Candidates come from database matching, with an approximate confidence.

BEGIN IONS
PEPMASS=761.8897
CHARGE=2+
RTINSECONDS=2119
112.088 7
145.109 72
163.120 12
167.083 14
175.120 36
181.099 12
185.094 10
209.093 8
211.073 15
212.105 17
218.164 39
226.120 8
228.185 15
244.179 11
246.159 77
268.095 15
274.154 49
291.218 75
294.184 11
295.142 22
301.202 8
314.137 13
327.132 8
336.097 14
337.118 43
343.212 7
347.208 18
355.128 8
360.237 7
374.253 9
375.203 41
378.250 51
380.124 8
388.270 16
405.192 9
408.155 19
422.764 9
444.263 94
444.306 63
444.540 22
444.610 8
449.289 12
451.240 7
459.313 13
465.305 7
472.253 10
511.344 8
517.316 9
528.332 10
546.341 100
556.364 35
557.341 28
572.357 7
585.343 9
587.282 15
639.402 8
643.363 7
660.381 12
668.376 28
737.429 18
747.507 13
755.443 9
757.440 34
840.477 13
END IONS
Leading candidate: [iTRAQ4plex]-TEPLT[Phospho]PNPASK[iTRAQ4plex] (firm, 99%)
Modifications: an iTRAQ 4-plex tag on the N-terminus, phosphorylation on T5 and an iTRAQ 4-plex tag on K11
Mass error: -2.3 ppm
From protein: Chromodomain-helicase-DNA-binding protein 9 (CHD9, Q3L8U1)
Species: Homo sapiens
Observed mass: 1521.765 Da
Order not shown by the fragments: none
Explained peaks:
whole tag 145.109
internal-PN 212.105
a1 218.164
b1 246.159
y1 291.218
a2 347.208
y2-H2O 360.237
b2 375.203
y2 378.250
a3 444.263
y3 449.289
b3 472.253
y4-H2O 528.332
y4 546.341
a4 557.341
b4 585.343
y5-NH3 643.363
y5 660.381
b5-H3PO4 668.376
y6 757.440
y7-H3PO4 840.477

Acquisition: Sample source (organism): Homo sapiens. Experimental condition: strain: HCT116; material: cells; extract: IMAC phosphopeptide enrichment; itraq mix: metastatic clone (116, 117) and non-metastatic parent clone (114, 115). Peptides were produced with trypsin as the protease. For these measurements the instrument was LTQ Orbitrap Velos.